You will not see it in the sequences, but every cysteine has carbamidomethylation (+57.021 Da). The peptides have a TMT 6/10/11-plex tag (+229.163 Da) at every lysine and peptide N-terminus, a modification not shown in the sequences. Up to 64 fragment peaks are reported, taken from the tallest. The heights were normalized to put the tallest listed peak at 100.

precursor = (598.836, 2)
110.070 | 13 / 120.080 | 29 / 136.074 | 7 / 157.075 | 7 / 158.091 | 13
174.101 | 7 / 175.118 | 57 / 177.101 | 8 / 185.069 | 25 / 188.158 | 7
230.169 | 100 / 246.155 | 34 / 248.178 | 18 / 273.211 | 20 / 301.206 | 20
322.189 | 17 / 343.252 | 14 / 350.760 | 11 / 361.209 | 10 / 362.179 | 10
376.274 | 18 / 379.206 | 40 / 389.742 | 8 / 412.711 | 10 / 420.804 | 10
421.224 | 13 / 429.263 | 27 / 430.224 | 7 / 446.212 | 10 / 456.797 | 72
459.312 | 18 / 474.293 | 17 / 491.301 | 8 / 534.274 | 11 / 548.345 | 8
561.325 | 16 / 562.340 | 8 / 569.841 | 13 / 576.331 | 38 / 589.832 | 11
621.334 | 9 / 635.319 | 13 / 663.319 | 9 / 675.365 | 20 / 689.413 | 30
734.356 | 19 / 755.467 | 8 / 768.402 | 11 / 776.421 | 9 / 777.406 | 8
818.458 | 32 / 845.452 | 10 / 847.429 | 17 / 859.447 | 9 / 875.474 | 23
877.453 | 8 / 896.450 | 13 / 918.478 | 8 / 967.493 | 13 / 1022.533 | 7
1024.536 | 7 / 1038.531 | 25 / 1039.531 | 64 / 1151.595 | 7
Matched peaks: 175.12 = y1 | 322.19 = y2 | 379.21 = y3 | 621.33 = y5 | 768.40 = y6 | 896.45 = y7 | 301.21 = b1 | 429.26 = b2 | 576.33 = b3 | 689.41 = b4 | 818.46 = b5 | 875.47 = b6 | 1022.53 = b7 | 158.09 = y1-NH3 | 362.18 = y3-NH3 | 273.21 = a1 | 548.35 = a3 | 589.83 = parent-H2O²⁺ | 120.08 = F immonium | 230.17 = tag ion
Sequence: AQFLEGFR
Chance of being right: 99%
Alternatives: none
Theoretical neutral mass: 1195.6552 Da | Explained intensity: 44% | Bonds covered: 7 of 7 | Organism: Mus musculus | Order not shown by the fragments: none

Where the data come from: Species in the dataset: Homo sapiens and Mus musculus. Sample details: method: TMT isobaric labelling, high pH reversed-phase fractionation, nanoLC-MS/MS DDA; fraction: fraction 3. The enzyme used for digestion was trypsin. Fragmentation = HCD.